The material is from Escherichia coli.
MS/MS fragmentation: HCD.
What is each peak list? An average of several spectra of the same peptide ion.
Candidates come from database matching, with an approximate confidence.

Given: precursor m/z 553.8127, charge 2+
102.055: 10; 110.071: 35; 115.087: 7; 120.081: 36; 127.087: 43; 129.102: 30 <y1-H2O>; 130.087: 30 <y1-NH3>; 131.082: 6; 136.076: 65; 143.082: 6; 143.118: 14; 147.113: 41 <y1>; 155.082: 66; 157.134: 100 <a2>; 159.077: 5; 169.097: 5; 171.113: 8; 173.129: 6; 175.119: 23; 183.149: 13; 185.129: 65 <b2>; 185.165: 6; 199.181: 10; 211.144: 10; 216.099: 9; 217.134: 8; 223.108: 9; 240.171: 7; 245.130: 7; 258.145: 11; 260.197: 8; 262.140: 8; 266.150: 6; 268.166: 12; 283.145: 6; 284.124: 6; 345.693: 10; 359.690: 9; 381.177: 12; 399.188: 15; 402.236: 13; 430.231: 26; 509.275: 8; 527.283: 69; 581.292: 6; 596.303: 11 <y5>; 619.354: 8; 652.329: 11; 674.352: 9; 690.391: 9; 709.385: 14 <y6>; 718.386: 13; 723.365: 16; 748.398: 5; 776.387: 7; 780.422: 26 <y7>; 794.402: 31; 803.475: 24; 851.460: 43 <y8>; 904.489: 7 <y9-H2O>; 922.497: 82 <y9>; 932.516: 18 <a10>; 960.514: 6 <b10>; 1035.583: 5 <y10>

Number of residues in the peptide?
Peptide length = 11 residues.

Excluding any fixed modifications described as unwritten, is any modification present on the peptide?
Yes, it bears a sodium ion in place of a proton on E10.

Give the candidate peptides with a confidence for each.
ALAAALGQIEK with a sodium ion in place of a proton (+21.982 Da) (unlocalised)
Estimated confidence: 98%

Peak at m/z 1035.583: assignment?
The signal at m/z 1035.583 is annotated y10: the last 10 residues (LAAALGQIEK), charge 1+.

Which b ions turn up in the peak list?
b2 and b10.